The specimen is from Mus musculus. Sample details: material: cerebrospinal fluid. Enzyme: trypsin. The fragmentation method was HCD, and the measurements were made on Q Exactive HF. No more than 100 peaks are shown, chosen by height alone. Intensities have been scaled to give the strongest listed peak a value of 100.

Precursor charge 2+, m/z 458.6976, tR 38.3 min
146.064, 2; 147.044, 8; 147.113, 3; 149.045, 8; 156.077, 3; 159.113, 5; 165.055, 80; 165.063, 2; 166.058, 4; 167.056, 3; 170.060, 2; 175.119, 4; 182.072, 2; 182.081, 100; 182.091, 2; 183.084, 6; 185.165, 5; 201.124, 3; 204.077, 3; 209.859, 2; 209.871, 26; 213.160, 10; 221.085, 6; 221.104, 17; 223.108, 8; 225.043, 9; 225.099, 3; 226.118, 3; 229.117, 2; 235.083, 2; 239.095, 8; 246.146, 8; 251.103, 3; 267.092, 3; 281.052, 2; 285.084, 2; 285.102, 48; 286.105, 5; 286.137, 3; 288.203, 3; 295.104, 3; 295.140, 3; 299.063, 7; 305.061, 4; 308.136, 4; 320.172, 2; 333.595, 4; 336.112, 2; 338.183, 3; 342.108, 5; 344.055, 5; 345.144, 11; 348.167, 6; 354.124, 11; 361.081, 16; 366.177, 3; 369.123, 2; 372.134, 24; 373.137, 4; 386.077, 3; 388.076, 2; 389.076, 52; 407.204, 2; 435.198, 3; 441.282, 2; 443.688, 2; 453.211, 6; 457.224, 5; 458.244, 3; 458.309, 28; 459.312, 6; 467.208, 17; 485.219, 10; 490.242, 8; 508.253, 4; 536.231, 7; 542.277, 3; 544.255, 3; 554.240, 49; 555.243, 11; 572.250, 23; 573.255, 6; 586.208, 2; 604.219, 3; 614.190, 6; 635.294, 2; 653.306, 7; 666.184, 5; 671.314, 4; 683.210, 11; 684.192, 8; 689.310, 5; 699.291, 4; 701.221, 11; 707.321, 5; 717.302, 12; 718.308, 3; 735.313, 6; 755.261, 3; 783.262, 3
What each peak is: 182.081 = y1 +Y; 345.144 = y2 +Y; 285.102 = b2 +M(+15.99)H; 372.134 = b3 +S; 485.219 = b4 +L; 572.250 = b5 +S; 735.313 = b6 +Y; 221.104 = b2-64; 267.092 = b2-18; 308.136 = b3-64; 354.124 = b3-18; 467.208 = b4-18; 508.253 = b5-64; 554.240 = b5-18; 671.314 = b6-64; 717.302 = b6-18; 457.224 = a4; 544.255 = a5; 707.321 = a6; 320.172 = internal HSL-18; 338.183 = internal HSL; 183.084 = y1 isotope; 286.105 = b2 isotope; 373.137 = b3 isotope; 555.243 = b5-18 isotope; 573.255 = b5 isotope; 718.308 = b6-18 isotope
Candidates, best first:
#1 M(+15.99)HSLSYY [95%]
Formula: C41H57N9O13S; Precursor error: +1.1 ppm; Explained intensity: 44%; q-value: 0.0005; Source protein: SPARC-like protein 1 (Sparcl1, P70663); Residues: 362-368; Measured neutral mass: 915.381 Da; Cleavage: one end was not made by the enzyme; Order taken from the database: M1-H2